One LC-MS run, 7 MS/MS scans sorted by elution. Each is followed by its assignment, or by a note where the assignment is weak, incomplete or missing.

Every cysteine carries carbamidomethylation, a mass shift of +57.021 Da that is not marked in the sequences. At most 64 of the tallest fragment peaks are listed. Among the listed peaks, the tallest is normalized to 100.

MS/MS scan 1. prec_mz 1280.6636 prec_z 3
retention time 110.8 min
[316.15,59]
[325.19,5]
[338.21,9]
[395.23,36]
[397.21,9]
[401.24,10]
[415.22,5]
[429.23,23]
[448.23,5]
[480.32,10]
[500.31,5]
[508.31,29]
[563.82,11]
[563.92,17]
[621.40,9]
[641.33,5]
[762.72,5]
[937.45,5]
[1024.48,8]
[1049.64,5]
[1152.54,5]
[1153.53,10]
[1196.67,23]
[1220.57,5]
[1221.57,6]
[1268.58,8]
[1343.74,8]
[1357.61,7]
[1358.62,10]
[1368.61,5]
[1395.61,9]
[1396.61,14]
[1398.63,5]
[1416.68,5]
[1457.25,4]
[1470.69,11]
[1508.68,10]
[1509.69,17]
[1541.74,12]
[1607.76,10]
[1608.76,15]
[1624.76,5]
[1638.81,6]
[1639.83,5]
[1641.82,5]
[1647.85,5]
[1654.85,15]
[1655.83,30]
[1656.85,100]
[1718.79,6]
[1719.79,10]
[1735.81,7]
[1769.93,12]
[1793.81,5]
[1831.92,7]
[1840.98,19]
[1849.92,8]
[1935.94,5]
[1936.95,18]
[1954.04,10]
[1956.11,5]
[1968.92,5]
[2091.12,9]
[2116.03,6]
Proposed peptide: SIDLVPSSQLQGMEYVHLALPSEFPGIQTVELSPR via the M+2 peak 90%
PTMs: none
Ion assignments:
[316.15,59] (b3)
[325.19,5] (unassigned)
[338.21,9] (unassigned)
[395.23,36] (unassigned)
[397.21,9] (unassigned)
[401.24,10] (a4)
[415.22,5] (unassigned)
[429.23,23] (b4)
[448.23,5] (unassigned)
[480.32,10] (unassigned)
[500.31,5] (unassigned)
[508.31,29] (unassigned)
[563.82,11] (unassigned)
[563.92,17] (unassigned)
[621.40,9] (unassigned)
[641.33,5] (internal PSSQLQ)
[762.72,5] (unassigned)
[937.45,5] (unassigned)
[1024.48,8] (unassigned)
[1049.64,5] (unassigned)
[1152.54,5] (unassigned)
[1153.53,10] (unassigned)
[1196.67,23] (y11)
[1220.57,5] (unassigned)
[1221.57,6] (unassigned)
[1268.58,8] (unassigned)
[1343.74,8] (y12)
[1357.61,7] (unassigned)
[1358.62,10] (unassigned)
[1368.61,5] (unassigned)
[1395.61,9] (unassigned)
[1396.61,14] (unassigned)
[1398.63,5] (unassigned)
[1416.68,5] (unassigned)
[1457.25,4] (unassigned)
[1470.69,11] (unassigned)
[1508.68,10] (unassigned)
[1509.69,17] (unassigned)
[1541.74,12] (unassigned)
[1607.76,10] (unassigned)
[1608.76,15] (unassigned)
[1624.76,5] (unassigned)
[1638.81,6] (unassigned)
[1639.83,5] (y15-NH3)
[1641.82,5] (unassigned)
[1647.85,5] (unassigned)
[1654.85,15] (unassigned)
[1655.83,30] (y30²⁺)
[1656.85,100] (y15)
[1718.79,6] (unassigned)
[1719.79,10] (unassigned)
[1735.81,7] (unassigned)
[1769.93,12] (y16)
[1793.81,5] (unassigned)
[1831.92,7] (unassigned)
[1840.98,19] (y17)
[1849.92,8] (unassigned)
[1935.94,5] (unassigned)
[1936.95,18] (unassigned)
[1954.04,10] (y18)
[1956.11,5] (unassigned)
[1968.92,5] (unassigned)
[2091.12,9] (y19)
[2116.03,6] (unassigned)

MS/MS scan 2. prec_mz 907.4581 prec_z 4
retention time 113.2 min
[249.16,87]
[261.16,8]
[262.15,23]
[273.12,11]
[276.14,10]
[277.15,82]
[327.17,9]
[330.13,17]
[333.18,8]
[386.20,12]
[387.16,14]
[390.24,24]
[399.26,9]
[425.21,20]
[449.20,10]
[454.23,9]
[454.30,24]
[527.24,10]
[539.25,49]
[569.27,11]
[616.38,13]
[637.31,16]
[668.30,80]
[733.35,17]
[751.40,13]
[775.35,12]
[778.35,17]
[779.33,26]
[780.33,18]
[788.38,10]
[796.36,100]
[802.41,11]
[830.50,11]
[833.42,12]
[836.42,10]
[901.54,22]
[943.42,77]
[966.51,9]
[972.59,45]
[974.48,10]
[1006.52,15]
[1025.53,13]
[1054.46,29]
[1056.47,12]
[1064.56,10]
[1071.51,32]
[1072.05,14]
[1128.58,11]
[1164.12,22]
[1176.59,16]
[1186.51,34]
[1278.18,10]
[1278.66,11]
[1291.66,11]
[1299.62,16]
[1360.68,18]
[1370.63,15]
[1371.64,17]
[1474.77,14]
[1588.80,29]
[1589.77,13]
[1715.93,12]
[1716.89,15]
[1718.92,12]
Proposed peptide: YLIVDFSKPEAPLEIHSAMLALDQFQENYSR via the M+2 peak 90%
PTMs: none
Ion assignments:
[249.16,87] (a2)
[261.16,8] (unassigned)
[262.15,23] (y2)
[273.12,11] (unassigned)
[276.14,10] (unassigned)
[277.15,82] (b2)
[327.17,9] (unassigned)
[330.13,17] (unassigned)
[333.18,8] (unassigned)
[386.20,12] (unassigned)
[387.16,14] (unassigned)
[390.24,24] (b3)
[399.26,9] (unassigned)
[425.21,20] (y3)
[449.20,10] (internal VDFS)
[454.23,9] (unassigned)
[454.30,24] (unassigned)
[527.24,10] (y8-H2O²⁺)
[539.25,49] (y4)
[569.27,11] (unassigned)
[616.38,13] (unassigned)
[637.31,16] (unassigned)
[668.30,80] (y5)
[733.35,17] (y12-H2O²⁺)
[751.40,13] (b6)
[775.35,12] (unassigned)
[778.35,17] (y6-H2O)
[779.33,26] (y6-NH3)
[780.33,18] (unassigned)
[788.38,10] (unassigned)
[796.36,100] (y6)
[802.41,11] (unassigned)
[830.50,11] (unassigned)
[833.42,12] (unassigned)
[836.42,10] (unassigned)
[901.54,22] (unassigned)
[943.42,77] (y7)
[966.51,9] (unassigned)
[972.59,45] (unassigned)
[974.48,10] (unassigned)
[1006.52,15] (unassigned)
[1025.53,13] (unassigned)
[1054.46,29] (y8-NH3)
[1056.47,12] (unassigned)
[1064.56,10] (unassigned)
[1071.51,32] (unassigned)
[1072.05,14] (unassigned)
[1128.58,11] (unassigned)
[1164.12,22] (unassigned)
[1176.59,16] (unassigned)
[1186.51,34] (y9)
[1278.18,10] (unassigned)
[1278.66,11] (unassigned)
[1291.66,11] (unassigned)
[1299.62,16] (unassigned)
[1360.68,18] (unassigned)
[1370.63,15] (y11)
[1371.64,17] (y11 isotope)
[1474.77,14] (unassigned)
[1588.80,29] (unassigned)
[1589.77,13] (unassigned)
[1715.93,12] (b15)
[1716.89,15] (unassigned)
[1718.92,12] (unassigned)

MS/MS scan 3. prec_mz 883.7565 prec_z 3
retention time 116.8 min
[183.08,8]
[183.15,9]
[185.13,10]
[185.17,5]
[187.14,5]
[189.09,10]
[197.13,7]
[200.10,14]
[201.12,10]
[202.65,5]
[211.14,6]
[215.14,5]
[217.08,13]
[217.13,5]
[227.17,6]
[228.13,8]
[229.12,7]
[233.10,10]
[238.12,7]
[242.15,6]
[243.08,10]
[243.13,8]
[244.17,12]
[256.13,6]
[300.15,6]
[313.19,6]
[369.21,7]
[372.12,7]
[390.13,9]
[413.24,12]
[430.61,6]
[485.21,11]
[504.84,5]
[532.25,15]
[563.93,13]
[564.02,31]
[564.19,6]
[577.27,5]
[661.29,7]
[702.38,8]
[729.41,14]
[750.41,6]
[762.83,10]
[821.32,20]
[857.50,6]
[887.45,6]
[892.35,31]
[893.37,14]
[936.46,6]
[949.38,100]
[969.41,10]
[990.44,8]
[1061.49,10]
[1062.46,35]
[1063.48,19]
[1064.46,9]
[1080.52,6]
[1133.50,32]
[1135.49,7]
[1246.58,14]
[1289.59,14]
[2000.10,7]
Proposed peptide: EMELTSGELALDILALGACENQDR via the M+1 peak 99%
PTMs: only the fixed ones
Ion assignments:
[183.08,8] (unassigned)
[183.15,9] (unassigned)
[185.13,10] (internal LA)
[185.17,5] (unassigned)
[187.14,5] (internal LT-CO)
[189.09,10] (internal TS)
[197.13,7] (internal LT-H2O)
[200.10,14] (unassigned)
[201.12,10] (internal LD-CO)
[202.65,5] (unassigned)
[211.14,6] (unassigned)
[215.14,5] (internal LT)
[217.08,13] (unassigned)
[217.13,5] (unassigned)
[227.17,6] (internal IL)
[228.13,8] (unassigned)
[229.12,7] (internal LD)
[233.10,10] (a2)
[238.12,7] (unassigned)
[242.15,6] (internal ALG)
[243.08,10] (b2-H2O)
[243.13,8] (internal EL)
[244.17,12] (unassigned)
[256.13,6] (unassigned)
[300.15,6] (internal GEL)
[313.19,6] (internal ALGA)
[369.21,7] (unassigned)
[372.12,7] (b3-H2O)
[390.13,9] (b3)
[413.24,12] (internal LALD)
[430.61,6] (unassigned)
[485.21,11] (b4-H2O)
[504.84,5] (unassigned)
[532.25,15] (y4)
[563.93,13] (unassigned)
[564.02,31] (unassigned)
[564.19,6] (unassigned)
[577.27,5] (unassigned)
[661.29,7] (y5)
[702.38,8] (unassigned)
[729.41,14] (unassigned)
[750.41,6] (unassigned)
[762.83,10] (unassigned)
[821.32,20] (y6)
[857.50,6] (unassigned)
[887.45,6] (unassigned)
[892.35,31] (y7)
[893.37,14] (unassigned)
[936.46,6] (unassigned)
[949.38,100] (y8)
[969.41,10] (unassigned)
[990.44,8] (b9)
[1061.49,10] (b10)
[1062.46,35] (y9)
[1063.48,19] (unassigned)
[1064.46,9] (unassigned)
[1080.52,6] (unassigned)
[1133.50,32] (y10)
[1135.49,7] (unassigned)
[1246.58,14] (y11)
[1289.59,14] (b12)
[2000.10,7] (unassigned)

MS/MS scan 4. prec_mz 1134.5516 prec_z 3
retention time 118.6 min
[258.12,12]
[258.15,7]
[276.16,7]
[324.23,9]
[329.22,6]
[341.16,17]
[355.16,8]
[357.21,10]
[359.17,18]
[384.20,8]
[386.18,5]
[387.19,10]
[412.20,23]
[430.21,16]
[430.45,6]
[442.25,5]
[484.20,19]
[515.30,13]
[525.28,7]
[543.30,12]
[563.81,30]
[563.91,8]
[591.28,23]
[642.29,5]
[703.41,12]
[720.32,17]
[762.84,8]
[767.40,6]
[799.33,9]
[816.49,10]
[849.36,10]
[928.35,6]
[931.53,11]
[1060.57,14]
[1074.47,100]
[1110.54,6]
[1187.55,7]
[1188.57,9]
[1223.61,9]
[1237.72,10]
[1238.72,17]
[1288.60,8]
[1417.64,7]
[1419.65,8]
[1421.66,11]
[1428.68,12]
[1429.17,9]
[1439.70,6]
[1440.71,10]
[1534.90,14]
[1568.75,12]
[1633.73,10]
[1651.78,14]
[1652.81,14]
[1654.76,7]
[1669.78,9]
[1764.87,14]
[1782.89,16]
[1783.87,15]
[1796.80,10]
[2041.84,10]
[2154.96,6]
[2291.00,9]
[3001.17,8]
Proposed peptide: WATAIPLLLEHLDEYSEETLPQEEWEEK via the M+3 peak 99%
PTMs: none
Ion assignments:
[258.12,12] (b2)
[258.15,7] (y2-H2O)
[276.16,7] (y2)
[324.23,9] (internal IPL)
[329.22,6] (unassigned)
[341.16,17] (b3-H2O)
[355.16,8] (internal PQE)
[357.21,10] (internal ATAI)
[359.17,18] (b3)
[384.20,8] (unassigned)
[386.18,5] (unassigned)
[387.19,10] (y3-H2O)
[412.20,23] (b4-H2O)
[430.21,16] (b4)
[430.45,6] (unassigned)
[442.25,5] (unassigned)
[484.20,19] (internal PQEE)
[515.30,13] (a5)
[525.28,7] (b5-H2O)
[543.30,12] (b5)
[563.81,30] (unassigned)
[563.91,8] (unassigned)
[591.28,23] (y4)
[642.29,5] (unassigned)
[703.41,12] (internal PLLLEH)
[720.32,17] (y5)
[762.84,8] (unassigned)
[767.40,6] (unassigned)
[799.33,9] (internal PQEEWE)
[816.49,10] (unassigned)
[849.36,10] (y6)
[928.35,6] (unassigned)
[931.53,11] (unassigned)
[1060.57,14] (unassigned)
[1074.47,100] (y8)
[1110.54,6] (unassigned)
[1187.55,7] (y9)
[1188.57,9] (unassigned)
[1223.61,9] (unassigned)
[1237.72,10] (unassigned)
[1238.72,17] (unassigned)
[1288.60,8] (y10)
[1417.64,7] (y11)
[1419.65,8] (y23-H2O²⁺)
[1421.66,11] (unassigned)
[1428.68,12] (y23²⁺)
[1429.17,9] (unassigned)
[1439.70,6] (unassigned)
[1440.71,10] (unassigned)
[1534.90,14] (unassigned)
[1568.75,12] (unassigned)
[1633.73,10] (y13)
[1651.78,14] (unassigned)
[1652.81,14] (unassigned)
[1654.76,7] (unassigned)
[1669.78,9] (unassigned)
[1764.87,14] (unassigned)
[1782.89,16] (unassigned)
[1783.87,15] (unassigned)
[1796.80,10] (y14)
[2041.84,10] (unassigned)
[2154.96,6] (unassigned)
[2291.00,9] (y18)
[3001.17,8] (unassigned)

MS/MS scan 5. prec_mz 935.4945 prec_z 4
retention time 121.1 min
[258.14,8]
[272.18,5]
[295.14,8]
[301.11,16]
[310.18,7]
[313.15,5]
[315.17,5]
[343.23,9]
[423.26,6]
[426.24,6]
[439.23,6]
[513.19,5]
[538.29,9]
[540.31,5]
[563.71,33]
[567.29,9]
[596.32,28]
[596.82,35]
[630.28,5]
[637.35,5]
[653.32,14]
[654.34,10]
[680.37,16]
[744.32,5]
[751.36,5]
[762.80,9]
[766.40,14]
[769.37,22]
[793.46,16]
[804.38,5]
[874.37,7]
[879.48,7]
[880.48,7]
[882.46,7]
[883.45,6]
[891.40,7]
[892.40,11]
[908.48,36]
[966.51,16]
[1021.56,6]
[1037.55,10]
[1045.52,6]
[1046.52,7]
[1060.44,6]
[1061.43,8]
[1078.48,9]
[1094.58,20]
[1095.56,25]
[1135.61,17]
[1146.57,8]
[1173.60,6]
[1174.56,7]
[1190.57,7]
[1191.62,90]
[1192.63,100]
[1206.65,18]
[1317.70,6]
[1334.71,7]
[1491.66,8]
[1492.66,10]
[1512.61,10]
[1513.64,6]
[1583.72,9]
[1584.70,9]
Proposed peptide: LSGLTTNVVDIILSHHFGQEELQANLDLIQTYR via the M+1 peak 90%
PTMs: none
Ion assignments:
[258.14,8] (b3)
[272.18,5] (unassigned)
[295.14,8] (unassigned)
[301.11,16] (unassigned)
[310.18,7] (unassigned)
[313.15,5] (unassigned)
[315.17,5] (unassigned)
[343.23,9] (unassigned)
[423.26,6] (unassigned)
[426.24,6] (unassigned)
[439.23,6] (y3)
[513.19,5] (unassigned)
[538.29,9] (unassigned)
[540.31,5] (unassigned)
[563.71,33] (unassigned)
[567.29,9] (y4)
[596.32,28] (unassigned)
[596.82,35] (unassigned)
[630.28,5] (unassigned)
[637.35,5] (unassigned)
[653.32,14] (unassigned)
[654.34,10] (unassigned)
[680.37,16] (y5)
[744.32,5] (unassigned)
[751.36,5] (unassigned)
[762.80,9] (unassigned)
[766.40,14] (unassigned)
[769.37,22] (unassigned)
[793.46,16] (y6)
[804.38,5] (unassigned)
[874.37,7] (unassigned)
[879.48,7] (unassigned)
[880.48,7] (unassigned)
[882.46,7] (unassigned)
[883.45,6] (unassigned)
[891.40,7] (unassigned)
[892.40,11] (unassigned)
[908.48,36] (y7)
[966.51,16] (unassigned)
[1021.56,6] (y8)
[1037.55,10] (unassigned)
[1045.52,6] (unassigned)
[1046.52,7] (unassigned)
[1060.44,6] (unassigned)
[1061.43,8] (unassigned)
[1078.48,9] (unassigned)
[1094.58,20] (unassigned)
[1095.56,25] (unassigned)
[1135.61,17] (y9)
[1146.57,8] (unassigned)
[1173.60,6] (unassigned)
[1174.56,7] (unassigned)
[1190.57,7] (unassigned)
[1191.62,90] (unassigned)
[1192.63,100] (unassigned)
[1206.65,18] (y10)
[1317.70,6] (unassigned)
[1334.71,7] (y11)
[1491.66,8] (unassigned)
[1492.66,10] (unassigned)
[1512.61,10] (unassigned)
[1513.64,6] (unassigned)
[1583.72,9] (unassigned)
[1584.70,9] (unassigned)

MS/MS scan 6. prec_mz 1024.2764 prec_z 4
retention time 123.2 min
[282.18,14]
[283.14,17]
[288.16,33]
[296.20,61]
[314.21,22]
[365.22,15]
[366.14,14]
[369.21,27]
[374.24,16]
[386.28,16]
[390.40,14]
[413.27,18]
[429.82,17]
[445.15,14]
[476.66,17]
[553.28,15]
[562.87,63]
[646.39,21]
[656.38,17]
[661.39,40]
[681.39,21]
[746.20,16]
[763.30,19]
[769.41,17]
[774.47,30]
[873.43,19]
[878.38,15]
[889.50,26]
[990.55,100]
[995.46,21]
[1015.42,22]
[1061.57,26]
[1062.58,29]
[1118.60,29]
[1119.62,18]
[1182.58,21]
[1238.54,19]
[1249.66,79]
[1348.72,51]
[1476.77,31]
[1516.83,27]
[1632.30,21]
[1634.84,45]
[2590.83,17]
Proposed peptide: SLSVLDDSANFDHLPSLDGHITQLDGLLQTDLSSLVQK via the M+2 peak 60%
Ion assignments:
[282.18,14] (unassigned)
[283.14,17] (unassigned)
[288.16,33] (b3)
[296.20,61] (unassigned)
[314.21,22] (unassigned)
[365.22,15] (unassigned)
[366.14,14] (unassigned)
[369.21,27] (b4-H2O)
[374.24,16] (y3)
[386.28,16] (unassigned)
[390.40,14] (unassigned)
[413.27,18] (internal LSVL)
[429.82,17] (unassigned)
[445.15,14] (unassigned)
[476.66,17] (unassigned)
[553.28,15] (unassigned)
[562.87,63] (unassigned)
[646.39,21] (unassigned)
[656.38,17] (unassigned)
[661.39,40] (y6)
[681.39,21] (unassigned)
[746.20,16] (unassigned)
[763.30,19] (unassigned)
[769.41,17] (unassigned)
[774.47,30] (y7)
[873.43,19] (unassigned)
[878.38,15] (unassigned)
[889.50,26] (y8)
[990.55,100] (y9)
[995.46,21] (unassigned)
[1015.42,22] (unassigned)
[1061.57,26] (unassigned)
[1062.58,29] (unassigned)
[1118.60,29] (y10)
[1119.62,18] (unassigned)
[1182.58,21] (unassigned)
[1238.54,19] (unassigned)
[1249.66,79] (unassigned)
[1348.72,51] (unassigned)
[1476.77,31] (unassigned)
[1516.83,27] (y14)
[1632.30,21] (unassigned)
[1634.84,45] (unassigned)
[2590.83,17] (unassigned)

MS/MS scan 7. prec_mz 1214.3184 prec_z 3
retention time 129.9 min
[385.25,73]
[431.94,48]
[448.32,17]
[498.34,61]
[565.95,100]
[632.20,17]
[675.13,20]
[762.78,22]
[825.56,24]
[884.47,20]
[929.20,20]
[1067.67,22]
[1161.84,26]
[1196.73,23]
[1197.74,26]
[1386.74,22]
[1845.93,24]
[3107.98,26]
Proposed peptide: YLDMGTTQVSLTTIESILMMTLELETLILPIR via the M+2 peak 60%
Ion assignments:
[385.25,73] (y3)
[431.94,48] (unassigned)
[448.32,17] (unassigned)
[498.34,61] (y4)
[565.95,100] (unassigned)
[632.20,17] (unassigned)
[675.13,20] (unassigned)
[762.78,22] (unassigned)
[825.56,24] (y7)
[884.47,20] (unassigned)
[929.20,20] (unassigned)
[1067.67,22] (y9)
[1161.84,26] (unassigned)
[1196.73,23] (y10)
[1197.74,26] (y10 isotope)
[1386.74,22] (unassigned)
[1845.93,24] (unassigned)
[3107.98,26] (unassigned)

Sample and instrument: Organism: Ovis aries. Proteins were digested with trypsin. Acquisition instrument: Q Exactive Plus.